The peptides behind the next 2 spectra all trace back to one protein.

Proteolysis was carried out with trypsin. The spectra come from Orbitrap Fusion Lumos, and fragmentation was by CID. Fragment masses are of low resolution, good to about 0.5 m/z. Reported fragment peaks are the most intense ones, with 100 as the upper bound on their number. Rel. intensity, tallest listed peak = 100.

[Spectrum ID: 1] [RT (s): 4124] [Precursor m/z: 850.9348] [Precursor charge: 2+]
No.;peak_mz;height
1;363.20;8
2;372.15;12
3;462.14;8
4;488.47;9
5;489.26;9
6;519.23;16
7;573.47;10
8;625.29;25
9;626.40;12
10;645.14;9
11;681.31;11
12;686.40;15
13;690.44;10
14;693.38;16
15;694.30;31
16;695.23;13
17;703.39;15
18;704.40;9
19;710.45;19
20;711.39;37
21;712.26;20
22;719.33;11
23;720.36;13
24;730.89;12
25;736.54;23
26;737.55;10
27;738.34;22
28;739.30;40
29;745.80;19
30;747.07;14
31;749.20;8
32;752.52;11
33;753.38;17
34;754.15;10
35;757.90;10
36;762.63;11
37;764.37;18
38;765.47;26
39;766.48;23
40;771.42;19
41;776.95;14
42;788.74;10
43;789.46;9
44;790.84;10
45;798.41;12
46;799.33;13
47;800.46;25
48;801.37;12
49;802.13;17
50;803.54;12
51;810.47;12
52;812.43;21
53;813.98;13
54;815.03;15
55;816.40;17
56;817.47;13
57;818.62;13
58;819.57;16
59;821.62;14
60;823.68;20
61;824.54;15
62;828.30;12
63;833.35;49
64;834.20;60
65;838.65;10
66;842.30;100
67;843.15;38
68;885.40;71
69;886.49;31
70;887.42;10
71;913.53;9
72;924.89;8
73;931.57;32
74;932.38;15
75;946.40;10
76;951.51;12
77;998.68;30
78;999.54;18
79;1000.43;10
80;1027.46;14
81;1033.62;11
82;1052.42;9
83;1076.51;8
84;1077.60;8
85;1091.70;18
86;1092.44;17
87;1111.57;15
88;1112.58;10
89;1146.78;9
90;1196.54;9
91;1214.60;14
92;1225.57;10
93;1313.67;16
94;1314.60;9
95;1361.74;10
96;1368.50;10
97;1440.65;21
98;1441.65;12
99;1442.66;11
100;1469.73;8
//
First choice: LM(ox)NTNLIFIM(diox)VESK
Certainty: 0.90
Ion assignments: [(363.20, "y3"), (462.14, "y4"), (625.29, "y5"), (626.40, "y5 M+1"), (703.39, "b6"), (720.36, "y6-H2O"), (738.34, "y6"), (798.41, "b7-H2O"), (799.33, "b7-NH3"), (816.40, "b7"), (842.30, "p-H2O++"), (885.40, "y7"), (886.49, "y7 M+1"), (946.40, "b8-NH3"), (998.68, "y8"), (999.54, "y8 M+1"), (1076.51, "b9"), (1111.57, "y9"), (1112.58, "y9 M+1"), (1225.57, "y10"), (1440.65, "y12"), (1441.65, "y12 M+1")]

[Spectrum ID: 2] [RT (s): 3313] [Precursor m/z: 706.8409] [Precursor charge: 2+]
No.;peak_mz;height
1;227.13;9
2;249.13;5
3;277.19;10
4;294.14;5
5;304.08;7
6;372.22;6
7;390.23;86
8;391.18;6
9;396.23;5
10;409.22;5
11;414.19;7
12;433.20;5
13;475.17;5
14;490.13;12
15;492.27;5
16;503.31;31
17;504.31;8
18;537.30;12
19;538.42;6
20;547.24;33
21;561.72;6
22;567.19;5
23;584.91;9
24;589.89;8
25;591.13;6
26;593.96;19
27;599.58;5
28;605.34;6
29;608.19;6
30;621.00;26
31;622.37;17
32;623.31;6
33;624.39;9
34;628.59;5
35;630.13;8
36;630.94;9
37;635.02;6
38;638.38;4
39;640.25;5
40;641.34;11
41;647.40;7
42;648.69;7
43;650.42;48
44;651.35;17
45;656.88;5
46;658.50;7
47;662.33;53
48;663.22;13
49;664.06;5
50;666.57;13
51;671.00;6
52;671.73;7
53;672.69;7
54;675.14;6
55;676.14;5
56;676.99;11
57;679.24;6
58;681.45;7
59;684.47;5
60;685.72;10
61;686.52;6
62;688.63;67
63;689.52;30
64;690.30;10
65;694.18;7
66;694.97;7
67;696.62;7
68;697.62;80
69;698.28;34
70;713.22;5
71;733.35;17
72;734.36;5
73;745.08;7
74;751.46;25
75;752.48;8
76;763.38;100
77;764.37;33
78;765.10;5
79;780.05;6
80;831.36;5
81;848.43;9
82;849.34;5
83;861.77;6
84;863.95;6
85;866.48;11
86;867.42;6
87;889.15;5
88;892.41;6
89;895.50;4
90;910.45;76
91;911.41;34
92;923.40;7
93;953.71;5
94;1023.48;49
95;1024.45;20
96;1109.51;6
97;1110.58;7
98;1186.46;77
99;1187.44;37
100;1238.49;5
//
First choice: IIM(diox)LFTDGGEER
Certainty: 0.90
Ion assignments: [(227.13, "b2"), (372.22, "b3-H2O"), (390.23, "b3"), (391.18, "b3 M+1"), (433.20, "y3"), (490.13, "y4"), (503.31, "b4"), (504.31, "b4 M+1"), (547.24, "y5"), (584.91, "y10-H2O++"), (593.96, "y10++"), (622.37, "a5"), (641.34, "y11-H2O++"), (650.42, "b5"), (651.35, "b5 M+1"), (662.33, "y6"), (663.22, "y6 M+1"), (697.62, "p-H2O++"), (733.35, "b6-H2O"), (734.36, "b6-H2O M+1"), (751.46, "b6"), (752.48, "b6 M+1"), (763.38, "y7"), (764.37, "y7 M+1"), (848.43, "b7-H2O"), (849.34, "b7-H2O M+1"), (866.48, "b7"), (867.42, "b7 M+1"), (892.41, "y8-H2O"), (895.50, "a8"), (910.45, "y8"), (911.41, "y8 M+1"), (923.40, "b8"), (1023.48, "y9"), (1024.45, "y9 M+1"), (1109.51, "b10"), (1186.46, "y10"), (1187.44, "y10 M+1")]

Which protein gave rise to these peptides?
Voltage-dependent calcium channel subunit alpha-2/delta-1 (CACNA2D1, P54289, Homo sapiens).

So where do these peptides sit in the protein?
IIMLFTDGGEER (357-368), LMNTNLIFIMVESK (1008-1021).

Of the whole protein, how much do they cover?
The coverage comes to 26 of 1103 residues, or 2%.